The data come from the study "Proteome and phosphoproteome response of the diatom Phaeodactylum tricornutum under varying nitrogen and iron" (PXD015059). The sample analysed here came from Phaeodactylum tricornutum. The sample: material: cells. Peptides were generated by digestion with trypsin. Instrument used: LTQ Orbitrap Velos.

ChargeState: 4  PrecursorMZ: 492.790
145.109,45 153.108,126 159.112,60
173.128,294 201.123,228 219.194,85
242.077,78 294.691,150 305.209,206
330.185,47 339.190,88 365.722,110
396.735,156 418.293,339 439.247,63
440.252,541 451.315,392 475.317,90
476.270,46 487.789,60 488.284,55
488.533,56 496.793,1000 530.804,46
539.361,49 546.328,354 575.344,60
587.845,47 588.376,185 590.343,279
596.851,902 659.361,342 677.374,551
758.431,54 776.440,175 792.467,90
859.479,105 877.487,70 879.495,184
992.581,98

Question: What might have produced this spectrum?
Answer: (itraq8)-IGDSVTVISGFHK(itraq8) (high)

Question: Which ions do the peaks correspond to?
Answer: internal VT-CO = 173.128, internal VT = 201.123, y2++ = 294.691, cleaved tag = 305.209, y4++ = 396.735, b1 = 418.293, y5++ = 440.252, y1 = 451.315, b2 = 475.317, y6-H2O++ = 487.789, prec-H2O++++ = 488.284, prec-NH3++++ = 488.533, y6++ = 496.793, y7++ = 546.328, y8-H2O++ = 587.845, y2 = 588.376, b3 = 590.343, y8++ = 596.851, b4-H2O = 659.361, b4 = 677.374, b5-H2O = 758.431, b5 = 776.440, y4 = 792.467, b6-H2O = 859.479, b6 = 877.487, y5 = 879.495, y6 = 992.581

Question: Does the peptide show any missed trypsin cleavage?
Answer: It has none.

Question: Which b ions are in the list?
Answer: b1, b2, b3, b4, b5 and b6.

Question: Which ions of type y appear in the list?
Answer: y1, y2, y4, y5, y6, y7 and y8.